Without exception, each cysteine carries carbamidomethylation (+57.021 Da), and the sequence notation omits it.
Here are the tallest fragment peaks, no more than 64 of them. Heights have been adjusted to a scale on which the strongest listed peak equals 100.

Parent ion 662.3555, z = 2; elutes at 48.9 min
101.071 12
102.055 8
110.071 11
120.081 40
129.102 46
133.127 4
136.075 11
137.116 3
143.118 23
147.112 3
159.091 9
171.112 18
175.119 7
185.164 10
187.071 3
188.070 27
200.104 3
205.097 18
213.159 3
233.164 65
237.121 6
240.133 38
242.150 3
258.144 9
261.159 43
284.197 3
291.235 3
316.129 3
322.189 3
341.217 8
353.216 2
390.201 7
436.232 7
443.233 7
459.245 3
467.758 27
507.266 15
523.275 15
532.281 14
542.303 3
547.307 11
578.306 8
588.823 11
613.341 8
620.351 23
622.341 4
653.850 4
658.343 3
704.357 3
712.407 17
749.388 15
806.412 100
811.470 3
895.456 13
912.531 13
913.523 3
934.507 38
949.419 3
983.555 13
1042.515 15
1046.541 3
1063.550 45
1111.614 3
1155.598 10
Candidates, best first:
1) FLEKGELANFR, probability 0.99
Elemental formula: C61H94N16O17
Theoretical neutral mass: 1322.6983 Da
Cleavages seen: 10 of 10
Fragment assignments:
175.119	y1
322.189	y2
436.232	y3
507.266	y4
620.351	y5
749.388	y6
806.412	y7
934.507	y8
467.758	y8++
1063.550	y9
532.281	y9++
588.823	y10++
261.159	b2
390.201	b3
704.357	b6
459.245	y8-NH3++
523.275	y9-H2O++
233.164	a2
653.850	precursor-NH3++
187.071	int GE
240.133	int EK-H2O
258.144	int EK
102.055	immonium E
120.081	immonium F

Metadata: This one is from Homo sapiens. Experimental condition: extract: whole proteome; method: triplex SILAC (light/medium/heavy), basic reversed-phase fractionation, Q Exactive; silac mix: light lenalidomide 1 uM, medium lenalidomide 10 uM, heavy DMSO; fraction: 12. Cleaved with trypsin. These are HCD spectra.